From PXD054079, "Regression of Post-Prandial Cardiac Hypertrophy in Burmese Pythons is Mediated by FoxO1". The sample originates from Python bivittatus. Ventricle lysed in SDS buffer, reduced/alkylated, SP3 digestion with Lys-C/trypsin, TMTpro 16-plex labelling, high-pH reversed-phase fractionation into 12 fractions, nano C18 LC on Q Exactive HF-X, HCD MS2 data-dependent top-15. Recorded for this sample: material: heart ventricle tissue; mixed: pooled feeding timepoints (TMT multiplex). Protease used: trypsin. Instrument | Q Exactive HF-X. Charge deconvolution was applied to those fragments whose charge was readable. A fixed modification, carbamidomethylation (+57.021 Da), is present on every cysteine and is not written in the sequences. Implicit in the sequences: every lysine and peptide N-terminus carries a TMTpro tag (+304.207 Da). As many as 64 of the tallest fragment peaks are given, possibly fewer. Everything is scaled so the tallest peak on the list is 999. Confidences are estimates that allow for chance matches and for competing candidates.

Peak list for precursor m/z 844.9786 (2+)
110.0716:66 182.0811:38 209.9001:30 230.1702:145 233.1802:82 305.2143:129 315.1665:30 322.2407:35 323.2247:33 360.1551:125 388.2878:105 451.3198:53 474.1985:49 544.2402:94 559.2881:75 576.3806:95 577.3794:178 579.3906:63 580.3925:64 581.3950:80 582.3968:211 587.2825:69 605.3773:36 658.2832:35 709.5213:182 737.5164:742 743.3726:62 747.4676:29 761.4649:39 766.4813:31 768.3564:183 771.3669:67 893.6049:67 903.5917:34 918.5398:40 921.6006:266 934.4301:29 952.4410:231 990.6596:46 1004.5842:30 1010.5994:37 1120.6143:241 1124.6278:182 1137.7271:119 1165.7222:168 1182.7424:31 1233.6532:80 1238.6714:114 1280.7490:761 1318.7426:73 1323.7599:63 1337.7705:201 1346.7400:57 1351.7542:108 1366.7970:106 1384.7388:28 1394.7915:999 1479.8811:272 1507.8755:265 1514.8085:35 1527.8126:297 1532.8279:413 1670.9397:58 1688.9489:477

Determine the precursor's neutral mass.
First m/z − 1.00728, then × 2: 1687.943 Da.

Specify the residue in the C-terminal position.
Tyrosine, i.e. Y.

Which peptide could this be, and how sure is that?
- KPSPFDGGIY (99%)

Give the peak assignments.
182.0811 is y1, 305.2143 is cleaved tag, 360.1551 is internal PFD, 474.1985 is internal PFDGG, 544.2402 is internal PSPFD, 587.2825 is internal PFDGGI, 709.5213 is a1, 737.5164 is b1, 768.3564 is y7, 893.6049 is a3, 903.5917 is b3-18, 921.6006 is b3, 934.4301 is y9-18, 952.4410 is y9, 1137.7271 is a5, 1165.7222 is b5, 1280.7490 is b6, 1337.7705 is b7, 1366.7970 is a8, 1394.7915 is b8, 1479.8811 is a9, 1507.8755 is b9, 1688.9489 is p

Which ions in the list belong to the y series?
y1, y7 and y9.